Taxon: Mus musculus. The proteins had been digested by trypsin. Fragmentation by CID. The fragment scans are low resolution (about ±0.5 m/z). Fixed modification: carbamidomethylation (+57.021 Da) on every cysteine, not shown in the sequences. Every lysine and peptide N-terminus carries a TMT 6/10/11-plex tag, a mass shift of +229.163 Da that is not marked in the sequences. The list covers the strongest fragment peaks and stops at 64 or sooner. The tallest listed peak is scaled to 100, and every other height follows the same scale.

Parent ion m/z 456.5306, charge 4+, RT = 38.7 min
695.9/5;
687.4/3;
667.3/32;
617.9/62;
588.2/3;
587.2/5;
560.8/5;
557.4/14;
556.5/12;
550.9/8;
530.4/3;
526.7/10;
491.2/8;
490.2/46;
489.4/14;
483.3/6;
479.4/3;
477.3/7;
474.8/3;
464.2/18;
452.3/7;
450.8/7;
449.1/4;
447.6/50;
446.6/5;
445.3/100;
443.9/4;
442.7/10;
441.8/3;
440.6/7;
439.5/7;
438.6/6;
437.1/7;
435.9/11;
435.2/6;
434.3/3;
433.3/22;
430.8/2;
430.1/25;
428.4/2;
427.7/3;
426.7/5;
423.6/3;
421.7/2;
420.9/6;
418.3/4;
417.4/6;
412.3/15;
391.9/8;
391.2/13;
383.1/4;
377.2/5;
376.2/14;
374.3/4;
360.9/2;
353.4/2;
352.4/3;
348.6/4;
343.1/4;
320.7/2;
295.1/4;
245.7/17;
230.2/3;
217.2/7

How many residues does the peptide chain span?
Number of residues: 10.

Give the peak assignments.
y1: 376.2
y2: 433.3
y3: 490.2
y3++: 245.7
b6++: 617.9
b7++: 667.3
y7-H2O++: 489.4
y1 13C: 377.2
y2 13C: 434.3
y3 13C: 491.2

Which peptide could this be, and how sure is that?
KLQEYNVGGK
How sure: firm, 99%

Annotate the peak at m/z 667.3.
The peak at m/z 667.3 comes from b7++, that is, the first 7 residues (KLQEYNV), charge 2+.